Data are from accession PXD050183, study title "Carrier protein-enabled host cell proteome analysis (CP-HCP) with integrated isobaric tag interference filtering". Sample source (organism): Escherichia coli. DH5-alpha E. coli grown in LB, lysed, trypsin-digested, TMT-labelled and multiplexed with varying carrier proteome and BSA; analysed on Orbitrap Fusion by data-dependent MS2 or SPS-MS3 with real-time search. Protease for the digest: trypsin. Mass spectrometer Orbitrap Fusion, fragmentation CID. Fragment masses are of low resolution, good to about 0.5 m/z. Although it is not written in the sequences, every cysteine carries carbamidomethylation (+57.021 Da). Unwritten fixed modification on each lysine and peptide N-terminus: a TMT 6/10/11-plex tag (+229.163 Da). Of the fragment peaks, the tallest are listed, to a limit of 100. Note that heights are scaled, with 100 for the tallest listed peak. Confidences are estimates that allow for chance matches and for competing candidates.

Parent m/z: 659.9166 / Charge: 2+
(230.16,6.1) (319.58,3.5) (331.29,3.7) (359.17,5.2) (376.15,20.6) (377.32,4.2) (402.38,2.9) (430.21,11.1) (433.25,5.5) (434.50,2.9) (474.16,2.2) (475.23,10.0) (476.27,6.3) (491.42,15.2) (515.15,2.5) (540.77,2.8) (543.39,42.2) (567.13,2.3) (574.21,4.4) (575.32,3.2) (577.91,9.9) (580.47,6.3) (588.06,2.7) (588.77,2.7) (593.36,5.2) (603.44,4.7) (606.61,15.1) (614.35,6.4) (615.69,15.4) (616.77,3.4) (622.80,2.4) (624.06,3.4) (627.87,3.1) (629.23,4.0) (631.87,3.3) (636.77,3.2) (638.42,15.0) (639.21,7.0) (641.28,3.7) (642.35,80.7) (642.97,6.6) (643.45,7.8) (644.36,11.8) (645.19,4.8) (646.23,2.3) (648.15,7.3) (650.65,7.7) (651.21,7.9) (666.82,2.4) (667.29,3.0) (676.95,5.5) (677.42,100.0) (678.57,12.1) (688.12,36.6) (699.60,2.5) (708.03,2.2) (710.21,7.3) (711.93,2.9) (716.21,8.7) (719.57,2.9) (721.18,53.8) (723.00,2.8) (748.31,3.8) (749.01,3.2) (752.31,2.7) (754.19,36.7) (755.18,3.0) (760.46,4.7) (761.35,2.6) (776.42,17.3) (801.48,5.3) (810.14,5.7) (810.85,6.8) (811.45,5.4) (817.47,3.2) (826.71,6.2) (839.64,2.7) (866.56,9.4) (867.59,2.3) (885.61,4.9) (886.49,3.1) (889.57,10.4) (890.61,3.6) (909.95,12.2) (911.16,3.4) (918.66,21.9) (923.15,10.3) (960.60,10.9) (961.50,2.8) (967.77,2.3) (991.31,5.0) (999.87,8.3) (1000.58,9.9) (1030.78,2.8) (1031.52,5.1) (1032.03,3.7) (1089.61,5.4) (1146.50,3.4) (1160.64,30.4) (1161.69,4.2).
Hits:
1. EALVPFGK | 99%
Formula: C57[13C]8H105N11[15N]2O15 | Calculated mass: 1317.8062 Da | Cleavages seen: 7 of 7 | Species: Escherichia coli
Identified fragments:
y4	677.42
b4	642.35
b3	543.39
y1	376.15
y5	776.42
y4 isotope	678.57
b2	430.21
y7	960.60
y6	889.57
y3	580.47
y2	433.25
b1	359.17
y1 isotope	377.32
a1	331.29
y6 isotope	890.61
y7 isotope	961.50